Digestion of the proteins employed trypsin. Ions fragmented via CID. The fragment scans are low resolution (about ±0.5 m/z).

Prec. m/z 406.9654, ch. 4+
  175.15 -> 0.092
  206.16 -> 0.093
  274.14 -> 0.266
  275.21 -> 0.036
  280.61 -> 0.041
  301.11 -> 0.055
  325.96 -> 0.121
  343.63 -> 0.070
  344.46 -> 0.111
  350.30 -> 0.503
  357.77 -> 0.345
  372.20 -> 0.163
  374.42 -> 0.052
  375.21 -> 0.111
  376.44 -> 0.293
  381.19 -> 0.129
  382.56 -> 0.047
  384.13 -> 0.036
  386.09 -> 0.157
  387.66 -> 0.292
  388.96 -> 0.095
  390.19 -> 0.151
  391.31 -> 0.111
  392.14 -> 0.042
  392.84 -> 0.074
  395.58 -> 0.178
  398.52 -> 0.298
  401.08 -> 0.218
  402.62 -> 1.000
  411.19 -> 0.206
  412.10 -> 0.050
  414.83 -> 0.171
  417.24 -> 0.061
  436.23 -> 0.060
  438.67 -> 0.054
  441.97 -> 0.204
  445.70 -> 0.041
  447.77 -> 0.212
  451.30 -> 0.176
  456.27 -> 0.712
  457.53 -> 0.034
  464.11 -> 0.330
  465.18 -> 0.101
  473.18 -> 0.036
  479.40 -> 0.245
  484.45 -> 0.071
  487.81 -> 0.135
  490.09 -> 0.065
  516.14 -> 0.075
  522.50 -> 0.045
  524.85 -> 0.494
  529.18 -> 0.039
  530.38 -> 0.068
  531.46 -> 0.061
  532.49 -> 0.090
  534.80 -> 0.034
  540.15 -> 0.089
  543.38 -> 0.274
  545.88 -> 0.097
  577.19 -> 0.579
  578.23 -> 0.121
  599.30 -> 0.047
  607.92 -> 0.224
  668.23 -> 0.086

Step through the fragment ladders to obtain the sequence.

Neutral mass 1623.832 Da (precursor m/z 406.9654, 4+).

y ladder, starting at 19.018 for water plus a proton, read from the C-terminus:
y1 175.15: +156.13 = R
y2 274.14: +98.99 = V
y3 411.19: +137.05 = H
y4 540.15: +128.96 = E
y5 668.23: +128.08 = Q
The gap from the last y ion to the whole peptide (MH+) is 956.61, which corresponds to a gap of unknown composition

b series, reading in from the N-terminus, initial value a proton (1.007):
b1 301.11: +300.10 = A with the terminal +229.16
b2 464.11: +163.00 = Y
b3 577.19: +113.08 = L/I

The complement of y 668.23 lies 380.43 from b 577.19: a gap of unknown composition

Sequence with mass gaps: [TMT6plex]-AYL{380.43}QEHVR. Mass does not tell L from I, so L stands for either.

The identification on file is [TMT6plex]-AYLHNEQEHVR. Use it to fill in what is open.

380.43 = HNE (calculated 380.144)
Whole peptide: calculated 1623.832 Da, measured 1623.832.

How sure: 99%
Fragment annotation:
175.15	y1
274.14	y2
411.19	y3
206.16	y3++
540.15	y4
668.23	y5
456.27	y7++
524.85	y8++
350.30	y8+++
301.11	b1
464.11	b2
577.19	b3
357.77	b4++
414.83	b5++
479.40	b6++
543.38	b7++
607.92	b8++
402.62	precursor-H2O++++
412.10	y3 isotope
465.18	b2 isotope
578.23	b3 isotope